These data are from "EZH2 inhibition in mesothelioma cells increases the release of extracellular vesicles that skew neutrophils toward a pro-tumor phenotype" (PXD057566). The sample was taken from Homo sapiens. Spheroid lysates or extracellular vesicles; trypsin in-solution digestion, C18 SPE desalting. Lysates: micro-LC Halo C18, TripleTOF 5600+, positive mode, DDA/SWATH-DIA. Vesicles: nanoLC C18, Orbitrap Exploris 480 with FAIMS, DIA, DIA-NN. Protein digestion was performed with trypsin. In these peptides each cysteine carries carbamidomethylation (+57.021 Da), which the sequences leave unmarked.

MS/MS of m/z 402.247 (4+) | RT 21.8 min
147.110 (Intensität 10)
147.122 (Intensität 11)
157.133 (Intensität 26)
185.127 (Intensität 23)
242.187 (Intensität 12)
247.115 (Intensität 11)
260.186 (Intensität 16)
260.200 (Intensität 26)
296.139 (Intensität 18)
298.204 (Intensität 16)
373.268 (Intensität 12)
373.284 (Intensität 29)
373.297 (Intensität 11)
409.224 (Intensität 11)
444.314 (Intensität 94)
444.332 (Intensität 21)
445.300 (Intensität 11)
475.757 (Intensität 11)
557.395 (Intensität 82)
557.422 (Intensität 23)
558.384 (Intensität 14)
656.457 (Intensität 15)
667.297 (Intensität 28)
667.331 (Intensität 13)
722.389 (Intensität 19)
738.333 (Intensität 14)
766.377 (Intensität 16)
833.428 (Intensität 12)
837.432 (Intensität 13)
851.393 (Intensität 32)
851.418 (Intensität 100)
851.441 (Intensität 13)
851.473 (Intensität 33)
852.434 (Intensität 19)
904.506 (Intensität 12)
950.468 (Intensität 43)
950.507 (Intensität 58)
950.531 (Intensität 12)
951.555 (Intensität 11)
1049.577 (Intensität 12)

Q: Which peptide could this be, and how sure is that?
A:
* ALTGHLEEVVLALLK [firm]

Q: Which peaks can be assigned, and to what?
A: b8 = 851.42 | y4 = 444.31 | y5 = 557.40 | b9 = 950.51 | y3 = 373.28 | a2 = 157.13 | y2 = 260.20 | b2 = 185.13 | b7 = 722.39 | TGH internal = 296.14 | b8-H2O = 833.43 | y2-H2O = 242.19 | b10 = 1049.58 | LTGH internal = 409.22 | b9++ = 475.76

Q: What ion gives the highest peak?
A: m/z 851.418, ion b8, the first 8 residues (ALTGHLEE), charge 1+.

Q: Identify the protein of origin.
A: Annexin A1 (ANXA1, P04083), residues 99 to 113.

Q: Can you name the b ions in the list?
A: b2, b7, b8, b9 and b10.